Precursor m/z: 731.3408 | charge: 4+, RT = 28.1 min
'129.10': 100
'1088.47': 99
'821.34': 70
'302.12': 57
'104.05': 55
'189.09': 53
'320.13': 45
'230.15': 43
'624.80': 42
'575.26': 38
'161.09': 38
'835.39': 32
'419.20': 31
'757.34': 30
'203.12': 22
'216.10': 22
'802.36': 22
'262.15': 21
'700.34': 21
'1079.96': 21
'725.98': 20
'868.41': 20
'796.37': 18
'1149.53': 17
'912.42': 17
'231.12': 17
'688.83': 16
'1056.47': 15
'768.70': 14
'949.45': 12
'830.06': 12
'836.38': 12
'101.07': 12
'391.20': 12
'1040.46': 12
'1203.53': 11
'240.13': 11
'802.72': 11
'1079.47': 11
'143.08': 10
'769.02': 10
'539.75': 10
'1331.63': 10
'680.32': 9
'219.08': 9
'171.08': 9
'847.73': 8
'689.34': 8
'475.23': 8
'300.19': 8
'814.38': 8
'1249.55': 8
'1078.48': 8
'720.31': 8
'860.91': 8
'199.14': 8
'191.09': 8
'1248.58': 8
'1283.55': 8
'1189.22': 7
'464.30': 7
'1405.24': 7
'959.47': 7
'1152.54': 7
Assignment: TSMVVTKPDDQEQSQVAEKPM[Oxidation]EGESR [0.99]
Calculated monoisotopic mass: 2921.3383 Da; Mass error: -1.4 ppm; Share of listed intensity explained: 76%; Cleavages seen: 15 of 25; Neutral mass: 2921.334 Da; Order not shown by the fragments: T1-S2, P8-E12, Q13-S14, P20-G23, S25-R26
Fragment assignments:
'129.10': 100 ?
'1088.47': 99 y19^2
'821.34': 70 y7
'302.12': 57 b3-H2O
'104.05': 55 imm M
'189.09': 53 b2
'320.13': 45 b3
'230.15': 43 internal-TK
'624.80': 42 y11^2
'575.26': 38 y10^2
'161.09': 38 a2
'835.39': 32 y22^3
'419.20': 31 b4
'757.34': 30 y7-CH4SO
'203.12': 22 internal-MV-CO
'216.10': 22 y4-NH3^2
'802.36': 22 y21^3
'262.15': 21 y2
'700.34': 21 ?
'1079.96': 21 y19-NH3^2
'725.98': 20 y19^3
'868.41': 20 y23^3
'796.37': 18 y14^2
'1149.53': 17 y10
'912.42': 17 ?
'231.12': 17 internal-MV
'688.83': 16 y12^2
'1056.47': 15 ?
'768.70': 14 y20^3
'949.45': 12 y8
'830.06': 12 ?
'836.38': 12 ?
'101.07': 12 imm Q
'391.20': 12 y3
'1040.46': 12 ?
'1203.53': 11 ?
'240.13': 11 ?
'802.72': 11 ?
'1079.47': 11 y19-H2O^2
'143.08': 10 ?
'769.02': 10 ?
'539.75': 10 y9^2
'1331.63': 10 b12
'680.32': 9 y12-NH3^2
'219.08': 9 internal-SM
'171.08': 9 b2-H2O
'847.73': 8 ?
'689.34': 8 ?
'475.23': 8 y8^2
'300.19': 8 internal-VVT
'814.38': 8 ?
'1249.55': 8 ?
'1078.48': 8 y9
'720.31': 8 ?
'860.91': 8 ?
'199.14': 8 internal-VV
'191.09': 8 internal-SM-CO
'1248.58': 8 y11
'1283.55': 8 ?
'1189.22': 7 ?
'464.30': 7 ?
'1405.24': 7 ?
'959.47': 7 ?
'1152.54': 7 y20^2

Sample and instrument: The sample is from Homo sapiens. Ion dissociation was performed by HCD.